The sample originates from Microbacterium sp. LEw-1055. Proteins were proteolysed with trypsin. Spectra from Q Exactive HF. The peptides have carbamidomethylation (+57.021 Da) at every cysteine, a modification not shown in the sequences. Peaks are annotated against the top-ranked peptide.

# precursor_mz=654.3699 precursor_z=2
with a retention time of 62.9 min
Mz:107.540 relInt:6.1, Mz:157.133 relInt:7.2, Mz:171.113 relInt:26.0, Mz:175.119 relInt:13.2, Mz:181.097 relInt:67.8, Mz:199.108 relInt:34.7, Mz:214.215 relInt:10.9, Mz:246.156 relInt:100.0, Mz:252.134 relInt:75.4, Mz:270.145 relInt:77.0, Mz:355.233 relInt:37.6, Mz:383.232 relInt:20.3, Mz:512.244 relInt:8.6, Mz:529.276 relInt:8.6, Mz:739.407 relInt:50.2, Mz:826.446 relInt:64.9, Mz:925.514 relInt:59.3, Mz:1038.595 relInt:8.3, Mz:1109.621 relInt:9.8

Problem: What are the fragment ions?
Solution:
  175.119 y1
  246.156 y2
  529.276 y5
  739.407 y7
  826.446 y8
  925.514 y9
  1038.595 y10
  1109.621 y11
  199.108 b2
  270.145 b3
  383.232 b4
  512.244 y5-NH3
  181.097 b2-H2O
  252.134 b3-H2O
  171.113 a2
  355.233 a4

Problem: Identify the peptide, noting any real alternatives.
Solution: PTAIVSPLPADAR, firm, 99%

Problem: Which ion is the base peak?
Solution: You are looking at y2 at m/z 246.156, which corresponds to the last 2 residues (AR), charge 1+.